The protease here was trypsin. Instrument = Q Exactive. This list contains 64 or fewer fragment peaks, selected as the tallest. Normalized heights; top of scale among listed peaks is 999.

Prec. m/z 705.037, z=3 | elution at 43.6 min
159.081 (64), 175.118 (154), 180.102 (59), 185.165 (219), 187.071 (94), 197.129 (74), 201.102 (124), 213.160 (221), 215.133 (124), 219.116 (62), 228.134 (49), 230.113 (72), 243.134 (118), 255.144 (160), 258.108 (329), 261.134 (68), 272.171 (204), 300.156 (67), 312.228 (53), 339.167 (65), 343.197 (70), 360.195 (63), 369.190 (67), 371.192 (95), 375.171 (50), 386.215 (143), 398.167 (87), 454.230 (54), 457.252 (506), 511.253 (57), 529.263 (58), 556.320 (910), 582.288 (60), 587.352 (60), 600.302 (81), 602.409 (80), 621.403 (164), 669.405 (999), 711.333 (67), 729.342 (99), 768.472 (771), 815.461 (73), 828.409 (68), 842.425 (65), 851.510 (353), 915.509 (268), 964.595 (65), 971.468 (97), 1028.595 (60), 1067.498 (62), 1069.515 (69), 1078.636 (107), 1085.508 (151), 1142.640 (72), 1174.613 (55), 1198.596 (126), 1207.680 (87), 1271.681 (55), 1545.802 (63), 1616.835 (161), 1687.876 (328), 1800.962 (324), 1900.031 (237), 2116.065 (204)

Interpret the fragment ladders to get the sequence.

The precursor, m/z 705.037 with charge state 3+, has neutral mass 2112.089 Da.

y series, reading in from the C-terminus, initial value water plus a proton (19.018):
y1 175.118: +156.100 = R
y2 272.171: +97.053 = P
y3 386.215: +114.044 = N
y4 457.252: +71.037 = A
y5 556.320: +99.068 = V
y6 669.405: +113.085 = L/I
y7 768.472: +99.067 = V
y8 915.509: +147.037 = M(+15.99)
y9 1028.595: +113.086 = L/I
y10 1142.640: +114.045 = N
y11 1271.681: +129.041 = E
The last y ion falls 841.42 short of MH+, which corresponds to an unread stretch

Reading from the N-terminal end, the b series starts at a proton (1.007):
b 258.108: +257.101 = a gap that could be A + W, or C(+57.02) + P, or E + Q
b 371.192: +113.084 = L/I
b 529.263: +158.071 = a gap that could be A + S, or G + T
b 600.302: +71.039 = A
b 729.342: +129.040 = E
b 842.425: +113.083 = L/I
b 971.468: +129.043 = E
b 1085.508: +114.040 = N
b 1198.596: +113.088 = L/I

These steps get as far as [257.101]L[158.071]AELENLM[+15.9949]VLVANPR, leaving the gaps open. Leu and Ile weigh the same, so both are written L.

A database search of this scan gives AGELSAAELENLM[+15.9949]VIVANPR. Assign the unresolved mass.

257.101: AGE, 257.101 by calculation
158.071: SA, 158.069 by calculation
Its calculated mass is 2112.089 Da, and the precursor gives 2112.089.

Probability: 0.99
Fragment annotation: y1+ = 175.118, internal-GE = 187.071, internal-NL = 228.134, a3+ = 230.113, internal-EL = 243.134, y2-NH3+ = 255.144, b3+ = 258.108, y2+ = 272.171, internal-GEL = 300.156, a4+ = 343.197, internal-LM[+15.9949]V = 360.195, y3-NH3+ = 369.190, b4+ = 371.192, internal-NLM[+15.9949] = 375.171, y3+ = 386.215, y4+ = 457.252, b6-H2O+ = 511.253, b6+ = 529.263, y5+ = 556.320, b7-H2O+ = 582.288, b7+ = 600.302, y6+ = 669.405, b8-H2O+ = 711.333, b8+ = 729.342, y7+ = 768.472, b9+ = 842.425, y8-CH4SO+ = 851.510, y8+ = 915.509, y9-CH4SO+ = 964.595, b10+ = 971.468, y9+ = 1028.595, b11-H2O+ = 1067.498, y10-CH4SO+ = 1078.636, b11+ = 1085.508, y10+ = 1142.640, b12+ = 1198.596, y11-CH4SO+ = 1207.680, y11+ = 1271.681
Likely co-fragmented peptide: VLVLAATNRPFDLDEAVIR (3+, m/z 704.73): b2+ = 213.160, b3+ = 312.228, y5+ = 587.352, y7+ = 815.461, y10+ = 1174.613, y13+ = 1545.802, y14+ = 1616.835, y15+ = 1687.876, y16+ = 1800.962, y17+ = 1900.031